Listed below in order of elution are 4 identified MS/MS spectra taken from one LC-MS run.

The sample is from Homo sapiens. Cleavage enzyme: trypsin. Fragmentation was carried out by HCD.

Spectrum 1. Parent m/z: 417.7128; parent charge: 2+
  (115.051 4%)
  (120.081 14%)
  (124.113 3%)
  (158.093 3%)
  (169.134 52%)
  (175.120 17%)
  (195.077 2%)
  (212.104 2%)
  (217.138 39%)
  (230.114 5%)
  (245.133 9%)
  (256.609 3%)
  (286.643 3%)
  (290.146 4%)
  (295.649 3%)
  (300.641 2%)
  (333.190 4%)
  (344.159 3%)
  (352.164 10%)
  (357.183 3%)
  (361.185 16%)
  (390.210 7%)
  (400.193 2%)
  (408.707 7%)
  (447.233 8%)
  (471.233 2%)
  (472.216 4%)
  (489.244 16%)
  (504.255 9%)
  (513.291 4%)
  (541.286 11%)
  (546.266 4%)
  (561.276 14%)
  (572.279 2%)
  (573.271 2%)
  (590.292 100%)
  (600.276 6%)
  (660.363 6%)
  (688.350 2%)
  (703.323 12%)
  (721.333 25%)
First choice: LMTQADR (confident)
Assignments:
  (115.051 4%) ?
  (120.081 14%) ?
  (124.113 3%) ?
  (158.093 3%) y1-NH3
  (169.134 52%) ?
  (175.120 17%) y1
  (195.077 2%) ?
  (212.104 2%) int TQ-H2O
  (217.138 39%) a2
  (230.114 5%) int TQ
  (245.133 9%) b2
  (256.609 3%) ?
  (286.643 3%) y5-H2O(2+)
  (290.146 4%) y2
  (295.649 3%) y5(2+)
  (300.641 2%) ?
  (333.190 4%) ?
  (344.159 3%) y3-NH3
  (352.164 10%) y6-H2O(2+)
  (357.183 3%) ?
  (361.185 16%) y3
  (390.210 7%) ?
  (400.193 2%) ?
  (408.707 7%) p-H2O(2+)
  (447.233 8%) ?
  (471.233 2%) y4-H2O
  (472.216 4%) y4-NH3
  (489.244 16%) y4
  (504.255 9%) ?
  (513.291 4%) ?
  (541.286 11%) ?
  (546.266 4%) ?
  (561.276 14%) ?
  (572.279 2%) y5-H2O
  (573.271 2%) y5-NH3
  (590.292 100%) y5
  (600.276 6%) ?
  (660.363 6%) ?
  (688.350 2%) ?
  (703.323 12%) y6-H2O
  (721.333 25%) y6

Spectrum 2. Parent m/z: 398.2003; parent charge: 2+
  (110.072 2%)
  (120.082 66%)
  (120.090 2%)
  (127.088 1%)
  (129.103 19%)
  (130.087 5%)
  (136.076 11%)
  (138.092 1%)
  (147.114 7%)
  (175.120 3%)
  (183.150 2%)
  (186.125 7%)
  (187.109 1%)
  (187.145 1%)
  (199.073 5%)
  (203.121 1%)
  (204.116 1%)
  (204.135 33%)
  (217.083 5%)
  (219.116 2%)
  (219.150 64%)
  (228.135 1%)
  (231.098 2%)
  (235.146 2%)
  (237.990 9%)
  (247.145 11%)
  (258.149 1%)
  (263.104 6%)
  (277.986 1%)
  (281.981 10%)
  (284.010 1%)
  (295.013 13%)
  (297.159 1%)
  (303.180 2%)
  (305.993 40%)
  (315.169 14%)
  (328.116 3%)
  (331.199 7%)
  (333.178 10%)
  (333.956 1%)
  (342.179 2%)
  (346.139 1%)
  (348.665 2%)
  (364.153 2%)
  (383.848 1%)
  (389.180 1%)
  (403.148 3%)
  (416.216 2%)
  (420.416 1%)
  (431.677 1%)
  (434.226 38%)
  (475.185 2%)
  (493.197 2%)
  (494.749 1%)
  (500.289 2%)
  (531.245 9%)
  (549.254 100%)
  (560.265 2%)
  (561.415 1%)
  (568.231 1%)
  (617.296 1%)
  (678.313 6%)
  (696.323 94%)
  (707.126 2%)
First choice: VFDTEGK (confident)
Assignments:
  (110.072 2%) ?
  (120.082 66%) F immonium
  (120.090 2%) ?
  (127.088 1%) ?
  (129.103 19%) y1-H2O
  (130.087 5%) y1-NH3
  (136.076 11%) ?
  (138.092 1%) ?
  (147.114 7%) y1
  (175.120 3%) ?
  (183.150 2%) ?
  (186.125 7%) y2-H2O
  (187.109 1%) y2-NH3
  (187.145 1%) ?
  (199.073 5%) int DT-H2O
  (203.121 1%) ?
  (204.116 1%) ?
  (204.135 33%) y2
  (217.083 5%) int DT
  (219.116 2%) ?
  (219.150 64%) a2
  (228.135 1%) ?
  (231.098 2%) int TE
  (235.146 2%) ?
  (237.990 9%) ?
  (247.145 11%) b2
  (258.149 1%) ?
  (263.104 6%) int FD
  (277.986 1%) ?
  (281.981 10%) ?
  (284.010 1%) ?
  (295.013 13%) ?
  (297.159 1%) ?
  (303.180 2%) ?
  (305.993 40%) ?
  (315.169 14%) y3-H2O
  (328.116 3%) ?
  (331.199 7%) ?
  (333.178 10%) y3
  (333.956 1%) ?
  (342.179 2%) ?
  (346.139 1%) int FDT-H2O
  (348.665 2%) y6(2+)
  (364.153 2%) int FDT
  (383.848 1%) ?
  (389.180 1%) ?
  (403.148 3%) int DTEG
  (416.216 2%) y4-H2O
  (420.416 1%) ?
  (431.677 1%) ?
  (434.226 38%) y4
  (475.185 2%) ?
  (493.197 2%) int FDTE
  (494.749 1%) ?
  (500.289 2%) ?
  (531.245 9%) y5-H2O
  (549.254 100%) y5
  (560.265 2%) ?
  (561.415 1%) ?
  (568.231 1%) ?
  (617.296 1%) ?
  (678.313 6%) y6-H2O
  (696.323 94%) y6
  (707.126 2%) ?

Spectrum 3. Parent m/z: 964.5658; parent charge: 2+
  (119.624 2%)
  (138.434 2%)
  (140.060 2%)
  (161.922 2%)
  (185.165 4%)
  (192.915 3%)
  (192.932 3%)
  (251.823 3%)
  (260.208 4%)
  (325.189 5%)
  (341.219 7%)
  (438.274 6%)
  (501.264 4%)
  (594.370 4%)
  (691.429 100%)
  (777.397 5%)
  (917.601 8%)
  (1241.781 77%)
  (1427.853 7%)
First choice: LVSNSWPQVILPPRPPK (probable)
Assignments:
  (119.624 2%) ?
  (138.434 2%) ?
  (140.060 2%) ?
  (161.922 2%) ?
  (185.165 4%) a2
  (192.915 3%) ?
  (192.932 3%) ?
  (251.823 3%) ?
  (260.208 4%) ?
  (325.189 5%) int PQV
  (341.219 7%) y3
  (438.274 6%) int PQVI
  (501.264 4%) b5
  (594.370 4%) y5
  (691.429 100%) y6
  (777.397 5%) ?
  (917.601 8%) y8
  (1241.781 77%) y11
  (1427.853 7%) y12

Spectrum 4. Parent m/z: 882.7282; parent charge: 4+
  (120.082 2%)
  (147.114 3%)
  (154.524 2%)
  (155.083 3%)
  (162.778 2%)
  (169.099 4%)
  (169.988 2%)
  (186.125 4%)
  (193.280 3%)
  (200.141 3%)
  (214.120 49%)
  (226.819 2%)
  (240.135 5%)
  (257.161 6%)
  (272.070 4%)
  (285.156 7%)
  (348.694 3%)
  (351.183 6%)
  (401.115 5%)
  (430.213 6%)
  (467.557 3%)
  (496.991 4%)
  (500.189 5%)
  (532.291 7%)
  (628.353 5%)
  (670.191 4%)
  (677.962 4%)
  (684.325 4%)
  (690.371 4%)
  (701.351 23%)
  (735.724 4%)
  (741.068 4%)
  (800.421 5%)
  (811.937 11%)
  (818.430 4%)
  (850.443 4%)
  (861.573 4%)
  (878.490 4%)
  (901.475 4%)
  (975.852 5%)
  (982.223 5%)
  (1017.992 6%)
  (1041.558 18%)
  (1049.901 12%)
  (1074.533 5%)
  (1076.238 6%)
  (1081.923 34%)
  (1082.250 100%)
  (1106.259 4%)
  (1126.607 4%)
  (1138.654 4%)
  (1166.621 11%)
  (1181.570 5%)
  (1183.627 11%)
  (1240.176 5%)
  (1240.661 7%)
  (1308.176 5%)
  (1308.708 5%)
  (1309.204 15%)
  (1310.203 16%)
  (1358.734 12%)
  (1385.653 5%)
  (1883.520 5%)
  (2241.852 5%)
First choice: GGVAPGFQVVHLNAVTVDNRLDNLQLVPWGWR (probable)
Assignments:
  (120.082 2%) F immonium
  (147.114 3%) ?
  (154.524 2%) ?
  (155.083 3%) ?
  (162.778 2%) ?
  (169.099 4%) ?
  (169.988 2%) ?
  (186.125 4%) a3
  (193.280 3%) ?
  (200.141 3%) ?
  (214.120 49%) b3
  (226.819 2%) ?
  (240.135 5%) ?
  (257.161 6%) a4
  (272.070 4%) ?
  (285.156 7%) b4
  (348.694 3%) ?
  (351.183 6%) y5(2+)
  (401.115 5%) ?
  (430.213 6%) int PGFQ
  (467.557 3%) ?
  (496.991 4%) ?
  (500.189 5%) ?
  (532.291 7%) ?
  (628.353 5%) int PGFQVV
  (670.191 4%) ?
  (677.962 4%) ?
  (684.325 4%) y5-NH3
  (690.371 4%) ?
  (701.351 23%) y5
  (735.724 4%) ?
  (741.068 4%) ?
  (800.421 5%) y6
  (811.937 11%) ?
  (818.430 4%) y13-NH3(2+)
  (850.443 4%) ?
  (861.573 4%) ?
  (878.490 4%) ?
  (901.475 4%) ?
  (975.852 5%) ?
  (982.223 5%) ?
  (1017.992 6%) ?
  (1041.558 18%) y8
  (1049.901 12%) ?
  (1074.533 5%) ?
  (1076.238 6%) ?
  (1081.923 34%) y28(3+)
  (1082.250 100%) y28(3+) iso1
  (1106.259 4%) ?
  (1126.607 4%) y19(2+)
  (1138.654 4%) ?
  (1166.621 11%) ?
  (1181.570 5%) ?
  (1183.627 11%) y20(2+)
  (1240.176 5%) y21(2+)
  (1240.661 7%) ?
  (1308.176 5%) b25(2+)
  (1308.708 5%) y22(2+)
  (1309.204 15%) ?
  (1310.203 16%) ?
  (1358.734 12%) ?
  (1385.653 5%) ?
  (1883.520 5%) ?
  (2241.852 5%) ?